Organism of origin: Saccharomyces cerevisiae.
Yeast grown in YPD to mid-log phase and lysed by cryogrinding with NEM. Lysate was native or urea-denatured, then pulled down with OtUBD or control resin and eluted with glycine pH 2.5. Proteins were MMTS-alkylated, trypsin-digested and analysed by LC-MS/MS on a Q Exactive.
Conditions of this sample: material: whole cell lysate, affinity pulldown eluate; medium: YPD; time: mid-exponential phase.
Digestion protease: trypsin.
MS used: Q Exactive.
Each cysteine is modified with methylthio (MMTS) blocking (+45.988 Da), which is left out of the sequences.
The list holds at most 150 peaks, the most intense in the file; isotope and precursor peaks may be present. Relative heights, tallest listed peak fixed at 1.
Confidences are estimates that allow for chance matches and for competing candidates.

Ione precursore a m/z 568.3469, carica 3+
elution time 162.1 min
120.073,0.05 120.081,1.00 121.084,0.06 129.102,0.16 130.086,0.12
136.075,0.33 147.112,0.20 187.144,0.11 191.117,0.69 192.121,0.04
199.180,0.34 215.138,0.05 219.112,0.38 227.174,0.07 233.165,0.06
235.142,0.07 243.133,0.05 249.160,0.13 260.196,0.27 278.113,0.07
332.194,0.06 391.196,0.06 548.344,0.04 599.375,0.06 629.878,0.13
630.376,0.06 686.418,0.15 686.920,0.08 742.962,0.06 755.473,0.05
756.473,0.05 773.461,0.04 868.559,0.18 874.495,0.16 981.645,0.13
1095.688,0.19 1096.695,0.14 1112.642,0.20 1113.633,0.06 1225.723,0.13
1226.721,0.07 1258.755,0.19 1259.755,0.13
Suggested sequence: AFIIYNILRPLELK
Probability: 99%
Calculated monoisotopic mass: 1702.0182 Da
Precursor mass error: +0.4 ppm
Backbone bonds with an ion: 10 of 13
Protein match: Purine-cytosine permease FCY2 (FCY2, P17064)
Residues: 516-529
Taxon: Saccharomyces cerevisiae
Termini: one end was not made by the enzyme
Residues the ladder does not order: A1-F2, P10-E12
Fragment ions: 147.11 y1+, 260.20 y2+, 599.38 y5+, 755.47 y6+, 868.56 y7+, 981.65 y8+, 1095.69 y9+, 548.34 y9++, 1258.76 y10+, 629.88 y10++, 686.42 y11++, 742.96 y12++, 219.11 b2+, 332.19 b3+, 129.10 y1-H2O+, 130.09 y1-NH3+, 191.12 a2+, 199.18 II-CO internal, 215.14 LE-CO internal, 227.17 II internal, 243.13 LE internal, 278.11 YN internal, 391.20 IYN internal, 120.08 Imm-F, 136.08 Imm-Y, 121.08 Imm-F iso1, 192.12 a2+ iso1, 630.38 y10++ iso1, 686.92 y11++ iso1, 1096.70 y9+ iso1, 1259.76 y10+ iso1